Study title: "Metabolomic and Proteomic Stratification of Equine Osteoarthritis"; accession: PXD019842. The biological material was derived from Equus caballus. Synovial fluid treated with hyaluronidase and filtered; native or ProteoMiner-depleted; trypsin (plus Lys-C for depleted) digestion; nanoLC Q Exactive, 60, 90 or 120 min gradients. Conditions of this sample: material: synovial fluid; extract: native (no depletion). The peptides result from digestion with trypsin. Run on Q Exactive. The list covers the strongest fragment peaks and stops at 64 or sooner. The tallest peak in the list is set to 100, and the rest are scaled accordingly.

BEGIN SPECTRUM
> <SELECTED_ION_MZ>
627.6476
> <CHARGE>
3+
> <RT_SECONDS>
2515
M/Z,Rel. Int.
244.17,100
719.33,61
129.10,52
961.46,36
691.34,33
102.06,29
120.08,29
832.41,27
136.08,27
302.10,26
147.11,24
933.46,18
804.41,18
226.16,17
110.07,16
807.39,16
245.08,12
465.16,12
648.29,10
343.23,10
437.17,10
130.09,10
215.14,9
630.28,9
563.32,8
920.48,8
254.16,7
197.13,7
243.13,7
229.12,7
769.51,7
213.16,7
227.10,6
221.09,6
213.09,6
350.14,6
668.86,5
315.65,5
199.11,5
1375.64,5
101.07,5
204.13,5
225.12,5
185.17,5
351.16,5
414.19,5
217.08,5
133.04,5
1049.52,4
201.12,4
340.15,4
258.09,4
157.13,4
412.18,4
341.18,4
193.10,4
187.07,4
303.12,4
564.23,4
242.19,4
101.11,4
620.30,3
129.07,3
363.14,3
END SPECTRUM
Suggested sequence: RPC[+57.0215]FSALELDEGYVPK [0.99]
Formula: C84H129N21O26S | Calculated mass: 1879.9138 Da | Precursor mass error: +3.8 ppm | Share of listed intensity explained: 84% | Protein's organism: Equus caballus | Measured neutral mass: 1879.921 Da | Residues the ladder does not order: R1-P2, F4-S5, D10-E11
Fragment annotation: 101.11 is immonium K | 102.06 is immonium E | 120.08 is immonium F | 129.10 is y1-H2O | 130.09 is y1-NH3 | 133.04 is immonium C(cam) | 136.08 is immonium Y | 147.11 is y1 | 187.07 is int EG | 193.10 is int GY-CO | 197.13 is int VP | 201.12 is int LD-CO | 215.14 is int LE-CO | 217.08 is int DE-CO | 221.09 is int GY | 225.12 is int LE-H2O | 226.16 is y2-H2O | 229.12 is int LD | 243.13 is int LE | 244.17 is y2 | 245.08 is int DE | 254.16 is b2 | 258.09 is int PC[+57.0215] | 302.10 is int DEG | 315.65 is b5-H2O²⁺ | 343.23 is y3 | 350.14 is int EGY | 351.16 is b6-H2O²⁺ | 414.19 is b3 | 465.16 is int DEGY | 563.32 is y5 | 620.30 is a5 | 630.28 is b5-H2O | 648.29 is b5 | 691.34 is a6 | 719.33 is b6 | 807.39 is y7 | 832.41 is b7 | 920.48 is y8 | 933.46 is a8 | 961.46 is b8 | 1049.52 is y9 | 1375.64 is b12